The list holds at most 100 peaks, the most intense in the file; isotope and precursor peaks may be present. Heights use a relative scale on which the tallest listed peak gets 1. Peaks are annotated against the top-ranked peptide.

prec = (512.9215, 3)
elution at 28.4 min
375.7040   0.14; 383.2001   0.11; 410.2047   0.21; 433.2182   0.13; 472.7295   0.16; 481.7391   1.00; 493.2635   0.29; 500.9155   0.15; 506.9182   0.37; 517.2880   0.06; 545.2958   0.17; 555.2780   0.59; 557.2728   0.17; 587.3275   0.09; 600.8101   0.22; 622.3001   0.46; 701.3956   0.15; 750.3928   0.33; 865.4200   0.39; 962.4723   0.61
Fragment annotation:
| m/z | ion |
|---|---|
| 493.2635 | y(4) |
| 622.3001 | y(5) |
| 750.3928 | y(6) |
| 375.7040 | y(6)(2+) |
| 865.4200 | y(7) |
| 433.2182 | y(7)(2+) |
| 962.4723 | y(8) |
| 481.7391 | y(8)(2+) |
| 555.2780 | y(9)(2+) |
| 472.7295 | y(8)-H2O(2+) |
| 410.2047 | b(4)-H2O |
| 557.2728 | b(5)-H2O |
| 506.9182 | p-H2O(3+) |
Putative peptide: QAEVFPDKENFGR [90%]
Mods: none
Precursor error: +3.8 ppm
Backbone bonds with an ion: 6 of 12
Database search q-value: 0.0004
Measured neutral mass: 1535.743 Da
Order not shown by the fragments: Q1-V4, N10-R13

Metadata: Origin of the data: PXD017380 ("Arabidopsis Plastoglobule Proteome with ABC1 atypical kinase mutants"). Organism of origin: Arabidopsis thaliana. Enzyme: trypsin. MS instrument: Q Exactive.